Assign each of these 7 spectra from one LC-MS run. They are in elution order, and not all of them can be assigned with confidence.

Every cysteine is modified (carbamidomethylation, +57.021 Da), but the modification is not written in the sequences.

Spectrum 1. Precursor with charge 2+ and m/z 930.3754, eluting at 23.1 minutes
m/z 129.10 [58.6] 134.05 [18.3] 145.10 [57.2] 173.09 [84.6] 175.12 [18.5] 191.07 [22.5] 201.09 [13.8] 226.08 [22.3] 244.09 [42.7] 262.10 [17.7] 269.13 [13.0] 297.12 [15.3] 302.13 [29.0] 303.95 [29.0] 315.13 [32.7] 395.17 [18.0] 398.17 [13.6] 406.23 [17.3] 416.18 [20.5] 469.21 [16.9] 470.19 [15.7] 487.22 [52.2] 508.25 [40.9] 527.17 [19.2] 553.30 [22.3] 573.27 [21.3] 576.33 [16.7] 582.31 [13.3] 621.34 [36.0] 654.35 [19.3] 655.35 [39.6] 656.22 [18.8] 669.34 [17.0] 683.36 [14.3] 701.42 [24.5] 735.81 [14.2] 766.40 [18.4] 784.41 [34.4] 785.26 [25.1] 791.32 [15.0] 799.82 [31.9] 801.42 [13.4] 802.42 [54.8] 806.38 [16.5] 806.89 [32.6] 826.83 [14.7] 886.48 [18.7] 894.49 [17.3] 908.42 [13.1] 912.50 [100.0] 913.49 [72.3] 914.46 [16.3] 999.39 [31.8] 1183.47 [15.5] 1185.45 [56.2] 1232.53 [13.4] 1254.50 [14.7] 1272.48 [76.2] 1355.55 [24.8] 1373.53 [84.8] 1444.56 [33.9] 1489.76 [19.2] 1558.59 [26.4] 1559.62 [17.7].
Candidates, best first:
1. TAENATSGETLEENEAGD with a sodium ion in place of a proton (+21.982 Da) (unlocalised)	90%
Matched peaks: 134.05 is y1+ +D; 191.07 is y2+ +G; 262.10 is y3+ +A; 527.17 is y5+ +NE[Cation:Na]; 656.22 is y6+ +E; 785.26 is y7+ +E; 999.39 is y9+ +TL; 1185.45 is y11+ +GE; 1272.48 is y12+ +S; 1373.53 is y13+ +T; 1444.56 is y14+ +A; 173.09 is b2+ +TA; 302.13 is b3+ +E; 416.18 is b4+ +N; 487.22 is b5+ +A; 244.09 is y3-H2O+; 398.17 is b4-H2O+; 469.21 is b5-H2O+; 470.19 is b5-NH3+; 145.10 is a2+; 201.09 is int. AE; 297.12 is int. AEN-H2O; 315.13 is int. AEN

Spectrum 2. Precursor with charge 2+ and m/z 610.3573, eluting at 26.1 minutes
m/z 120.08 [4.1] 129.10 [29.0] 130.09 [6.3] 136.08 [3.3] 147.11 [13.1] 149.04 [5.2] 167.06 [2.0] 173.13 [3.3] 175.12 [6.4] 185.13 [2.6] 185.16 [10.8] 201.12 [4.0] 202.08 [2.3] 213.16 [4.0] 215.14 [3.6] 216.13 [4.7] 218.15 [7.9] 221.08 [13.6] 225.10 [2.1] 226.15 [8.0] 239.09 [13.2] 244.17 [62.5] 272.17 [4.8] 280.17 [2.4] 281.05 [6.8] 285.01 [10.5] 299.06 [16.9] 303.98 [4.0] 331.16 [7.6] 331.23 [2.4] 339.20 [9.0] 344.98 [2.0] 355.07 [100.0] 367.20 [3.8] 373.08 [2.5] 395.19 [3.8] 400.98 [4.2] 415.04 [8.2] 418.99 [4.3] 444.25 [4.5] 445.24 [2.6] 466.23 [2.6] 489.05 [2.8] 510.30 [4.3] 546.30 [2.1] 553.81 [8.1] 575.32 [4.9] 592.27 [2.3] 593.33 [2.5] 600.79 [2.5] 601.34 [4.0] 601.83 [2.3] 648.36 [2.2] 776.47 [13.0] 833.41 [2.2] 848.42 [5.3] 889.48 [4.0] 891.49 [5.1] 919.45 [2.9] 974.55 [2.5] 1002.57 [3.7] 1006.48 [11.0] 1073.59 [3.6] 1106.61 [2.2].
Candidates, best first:
1. LSKDPNIVIAK, carrying a sodium ion in place of a proton (+21.982 Da) at an undetermined site	90%
Matched peaks: 147.11 is y1+ +K; 218.15 is y2+ +A; 331.23 is y3+ +I; 891.49 is y8+; 510.30 is y9++ +K; 1106.61 is y10+ +S; 553.81 is y10++; 201.12 is b2+ +LS; 466.23 is b4+ +KD[Cation:Na]; 889.48 is b8+; 445.24 is b8++; 1002.57 is b9+ +I; 1073.59 is b10+ +A; 129.10 is y1-H2O+; 130.09 is y1-NH3+; 173.13 is a2+; 601.34 is prec-H2O++; 601.83 is prec-NH3++

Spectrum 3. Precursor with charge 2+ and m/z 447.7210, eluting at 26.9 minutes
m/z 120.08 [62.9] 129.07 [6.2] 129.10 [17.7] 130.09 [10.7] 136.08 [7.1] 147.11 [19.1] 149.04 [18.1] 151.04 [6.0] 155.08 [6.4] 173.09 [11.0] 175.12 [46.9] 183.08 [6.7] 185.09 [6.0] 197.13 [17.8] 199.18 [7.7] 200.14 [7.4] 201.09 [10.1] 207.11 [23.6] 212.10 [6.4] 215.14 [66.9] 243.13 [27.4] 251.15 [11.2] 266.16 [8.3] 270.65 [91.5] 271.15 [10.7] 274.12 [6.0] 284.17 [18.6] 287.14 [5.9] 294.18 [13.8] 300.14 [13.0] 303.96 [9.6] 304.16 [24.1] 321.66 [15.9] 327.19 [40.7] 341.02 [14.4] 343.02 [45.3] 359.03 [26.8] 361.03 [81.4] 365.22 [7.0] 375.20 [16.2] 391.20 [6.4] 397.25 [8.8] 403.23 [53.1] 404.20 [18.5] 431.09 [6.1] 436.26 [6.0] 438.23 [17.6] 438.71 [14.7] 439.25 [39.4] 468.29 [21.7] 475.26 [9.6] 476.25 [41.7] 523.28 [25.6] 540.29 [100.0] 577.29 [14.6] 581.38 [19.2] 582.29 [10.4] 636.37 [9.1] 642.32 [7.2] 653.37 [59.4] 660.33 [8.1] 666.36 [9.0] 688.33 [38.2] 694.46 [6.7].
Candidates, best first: unknown

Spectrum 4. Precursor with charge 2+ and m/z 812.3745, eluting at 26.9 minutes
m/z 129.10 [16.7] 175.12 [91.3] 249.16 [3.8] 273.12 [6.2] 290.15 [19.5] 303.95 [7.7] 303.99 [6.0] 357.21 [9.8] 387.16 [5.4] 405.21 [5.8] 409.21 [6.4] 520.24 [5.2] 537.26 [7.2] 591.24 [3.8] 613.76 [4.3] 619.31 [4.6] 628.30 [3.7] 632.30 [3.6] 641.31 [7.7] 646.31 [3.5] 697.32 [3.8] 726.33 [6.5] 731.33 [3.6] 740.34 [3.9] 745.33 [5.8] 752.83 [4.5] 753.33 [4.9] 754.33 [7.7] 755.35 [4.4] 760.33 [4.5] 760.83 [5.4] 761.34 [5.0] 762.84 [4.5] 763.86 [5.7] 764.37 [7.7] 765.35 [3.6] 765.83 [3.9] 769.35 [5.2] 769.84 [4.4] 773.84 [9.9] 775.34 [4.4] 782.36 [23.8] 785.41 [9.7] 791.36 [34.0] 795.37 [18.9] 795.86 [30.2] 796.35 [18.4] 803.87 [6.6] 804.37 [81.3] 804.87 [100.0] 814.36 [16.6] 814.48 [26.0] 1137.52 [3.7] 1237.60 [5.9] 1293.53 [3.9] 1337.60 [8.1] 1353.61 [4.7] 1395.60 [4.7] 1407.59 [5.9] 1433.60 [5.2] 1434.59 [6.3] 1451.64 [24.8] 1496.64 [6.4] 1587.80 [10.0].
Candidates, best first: none found

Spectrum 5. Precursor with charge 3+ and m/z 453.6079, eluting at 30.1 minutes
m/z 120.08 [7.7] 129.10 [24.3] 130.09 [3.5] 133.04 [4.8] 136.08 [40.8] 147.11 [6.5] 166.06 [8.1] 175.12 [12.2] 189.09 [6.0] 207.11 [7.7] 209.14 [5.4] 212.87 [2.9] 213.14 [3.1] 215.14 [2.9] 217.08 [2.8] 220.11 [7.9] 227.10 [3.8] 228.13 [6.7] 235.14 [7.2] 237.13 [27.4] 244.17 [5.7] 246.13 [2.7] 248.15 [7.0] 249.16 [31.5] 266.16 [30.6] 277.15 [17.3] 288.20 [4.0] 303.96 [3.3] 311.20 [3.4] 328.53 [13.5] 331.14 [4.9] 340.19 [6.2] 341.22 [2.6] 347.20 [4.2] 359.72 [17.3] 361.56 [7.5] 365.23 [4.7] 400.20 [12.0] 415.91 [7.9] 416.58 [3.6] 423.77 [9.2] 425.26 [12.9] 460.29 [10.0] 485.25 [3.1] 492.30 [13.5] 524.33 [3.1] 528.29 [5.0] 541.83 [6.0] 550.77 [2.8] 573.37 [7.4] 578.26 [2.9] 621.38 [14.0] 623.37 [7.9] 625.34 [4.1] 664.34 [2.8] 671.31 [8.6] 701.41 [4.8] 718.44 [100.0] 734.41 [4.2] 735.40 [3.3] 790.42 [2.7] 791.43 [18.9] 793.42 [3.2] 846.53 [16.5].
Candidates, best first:
1. IYVHKPPVHIR	99%
Matched peaks: 175.12 is y1+ +R; 288.20 is y2+ +I; 425.26 is y3+ +H; 213.14 is y3++; 524.33 is y4+ +V; 621.38 is y5+ +P; 311.20 is y5++; 718.44 is y6+ +P; 359.72 is y6++; 846.53 is y7+ +K; 423.77 is y7++; 492.30 is y8++ +H; 328.53 is y8+++; 541.83 is y9++ +V; 361.56 is y9+++; 623.37 is y10++ +Y; 415.91 is y10+++; 277.15 is b2+ +IY; 701.41 is y6-NH3+; 249.16 is a2+; 209.14 is int. VH-CO; 237.13 is int. VH; 266.16 is int. HK; 365.23 is int. VHK; 400.20 is int. YVH; 528.29 is int. YVHK; 136.08 is imm Y

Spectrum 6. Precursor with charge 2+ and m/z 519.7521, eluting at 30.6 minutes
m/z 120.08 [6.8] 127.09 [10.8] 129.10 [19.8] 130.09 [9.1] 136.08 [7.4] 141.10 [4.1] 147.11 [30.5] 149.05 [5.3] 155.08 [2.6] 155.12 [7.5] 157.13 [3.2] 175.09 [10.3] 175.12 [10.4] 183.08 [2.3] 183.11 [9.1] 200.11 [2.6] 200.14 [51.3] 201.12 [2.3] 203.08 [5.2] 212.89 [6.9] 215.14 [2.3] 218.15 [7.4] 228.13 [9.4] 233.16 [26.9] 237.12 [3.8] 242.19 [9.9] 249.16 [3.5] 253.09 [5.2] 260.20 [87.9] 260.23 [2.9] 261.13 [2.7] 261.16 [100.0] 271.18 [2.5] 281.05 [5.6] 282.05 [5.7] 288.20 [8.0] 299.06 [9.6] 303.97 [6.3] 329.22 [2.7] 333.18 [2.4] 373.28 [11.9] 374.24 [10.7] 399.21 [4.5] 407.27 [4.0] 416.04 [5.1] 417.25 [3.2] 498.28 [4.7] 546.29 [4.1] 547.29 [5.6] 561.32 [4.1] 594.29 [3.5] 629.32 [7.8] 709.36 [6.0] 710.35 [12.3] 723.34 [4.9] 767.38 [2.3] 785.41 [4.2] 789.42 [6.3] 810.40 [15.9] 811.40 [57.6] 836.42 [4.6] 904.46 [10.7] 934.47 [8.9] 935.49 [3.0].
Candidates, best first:
1. AMIENFN[Deamidated]AK	85%
2. AMIEN[Deamidated]FNAK	5%
The fragments leave the site open.
Matched peaks, assuming the first: 147.11 is y1+ +K; 218.15 is y2+ +A; 333.18 is y3+ +N[Deamidated]; 594.29 is y5+ +NF; 723.34 is y6+ +E; 836.42 is y7+ +I; 203.08 is b2+ +AM; 129.10 is y1-H2O+; 130.09 is y1-NH3+; 200.14 is y2-H2O+; 201.12 is y2-NH3+; 175.09 is a2+; 120.08 is imm F

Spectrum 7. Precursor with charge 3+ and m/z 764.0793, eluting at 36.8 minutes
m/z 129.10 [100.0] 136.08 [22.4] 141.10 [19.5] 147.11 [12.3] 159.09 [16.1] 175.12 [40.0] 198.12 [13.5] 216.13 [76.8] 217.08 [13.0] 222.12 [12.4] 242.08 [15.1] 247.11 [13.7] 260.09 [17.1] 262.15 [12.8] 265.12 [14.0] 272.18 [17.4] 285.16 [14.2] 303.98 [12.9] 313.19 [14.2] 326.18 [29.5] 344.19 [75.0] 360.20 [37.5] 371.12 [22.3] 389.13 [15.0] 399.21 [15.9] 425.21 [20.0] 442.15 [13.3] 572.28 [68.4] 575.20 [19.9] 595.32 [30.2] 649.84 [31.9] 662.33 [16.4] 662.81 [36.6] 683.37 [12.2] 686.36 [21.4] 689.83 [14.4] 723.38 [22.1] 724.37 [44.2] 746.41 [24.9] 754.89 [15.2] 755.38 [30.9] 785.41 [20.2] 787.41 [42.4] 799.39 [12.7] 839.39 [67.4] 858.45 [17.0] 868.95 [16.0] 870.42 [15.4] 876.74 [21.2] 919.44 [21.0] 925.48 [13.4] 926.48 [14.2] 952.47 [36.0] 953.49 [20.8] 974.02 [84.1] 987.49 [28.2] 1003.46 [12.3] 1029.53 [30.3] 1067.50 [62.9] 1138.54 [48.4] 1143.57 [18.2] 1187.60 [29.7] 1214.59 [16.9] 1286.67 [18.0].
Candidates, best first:
1. SKQPLYSSIVTVEASKPN[Deamidated]GQR	98%
Matched peaks: 175.12 is y1+ +R; 360.20 is y3+ +GQ; 572.28 is y5+ +PN[Deamidated]; 787.41 is y7+ +SK; 858.45 is y8+ +A; 987.49 is y9+ +E; 1187.60 is y11+ +TV; 1286.67 is y12+ +V; 868.95 is y16++; 925.48 is y17++ +L; 974.02 is y18++ +P; 216.13 is b2+ +SK; 344.19 is b3+ +Q; 1029.53 is y19-NH3++; 198.12 is b2-H2O+; 326.18 is b3-H2O+; 313.19 is int. SKP; 136.08 is imm Y

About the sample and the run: The sample material stems from Homo sapiens. Cells lysed in 8 M urea, reduced, alkylated with iodoacetamide, trypsin digested, C18 desalted; nanoLC on C18 column, Q Exactive HF-X, positive DDA top 40 HCD, m/z 350-1500, label-free. Sample details: run type: blank. Proteins were proteolysed with trypsin. The technique used to fragment the peptides was HCD.